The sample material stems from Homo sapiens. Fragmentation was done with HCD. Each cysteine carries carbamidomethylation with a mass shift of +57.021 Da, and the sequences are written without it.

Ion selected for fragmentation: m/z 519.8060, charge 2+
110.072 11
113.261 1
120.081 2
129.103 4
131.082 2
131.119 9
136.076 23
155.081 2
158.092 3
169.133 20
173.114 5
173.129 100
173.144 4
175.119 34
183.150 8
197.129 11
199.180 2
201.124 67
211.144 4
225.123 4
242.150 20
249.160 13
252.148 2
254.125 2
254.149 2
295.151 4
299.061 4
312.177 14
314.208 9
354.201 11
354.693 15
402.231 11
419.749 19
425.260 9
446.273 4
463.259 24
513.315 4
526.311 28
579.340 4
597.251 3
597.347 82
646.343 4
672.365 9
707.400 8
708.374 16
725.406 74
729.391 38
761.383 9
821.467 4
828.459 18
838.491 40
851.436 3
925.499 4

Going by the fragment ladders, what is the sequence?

The precursor has m/z 519.8060 and charge 2+, which gives a neutral mass of 1037.597 Da.

y series, C-terminal end first, starting from the mass of water plus a proton (19.018):
y1 175.119: +156.101 = R
y2 312.177: +137.058 = H
y3 425.260: +113.083 = L/I
y4 526.311: +101.051 = T
y5 597.347: +71.036 = A
y6 725.406: +128.059 = Q
y7 838.491: +113.085 = L/I
From the last y ion to the whole peptide (MH+): 200.11 = tentatively L/I + S, or T + V, order unknown

The b series goes from the N-terminus, and its starting value is a proton (1.007):
b2 201.124: +200.117 = tentatively L/I + S, or T + V, order unknown
b3 314.208: +113.084 = L/I

Partial sequence: <gap 200.117>LQATLHR. Read L as L or I.

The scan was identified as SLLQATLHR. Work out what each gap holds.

- SL: calculated 200.116, observed 200.117
Whole peptide: calculated 1037.598 Da, measured 1037.597.

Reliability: 99%
Identified fragments:
* 175.12 = y1
* 312.18 = y2
* 425.26 = y3
* 526.31 = y4
* 597.35 = y5
* 725.41 = y6
* 838.49 = y7
* 419.75 = y7²⁺
* 201.12 = b2
* 314.21 = b3
* 158.09 = y1-NH3
* 295.15 = y2-NH3
* 579.34 = y5-H2O
* 707.40 = y6-H2O
* 708.37 = y6-NH3
* 354.20 = y6-H2O²⁺
* 354.69 = y6-NH3²⁺
* 821.47 = y7-NH3
* 173.13 = a2
* 242.15 = int(LQ)
* 110.07 = H immonium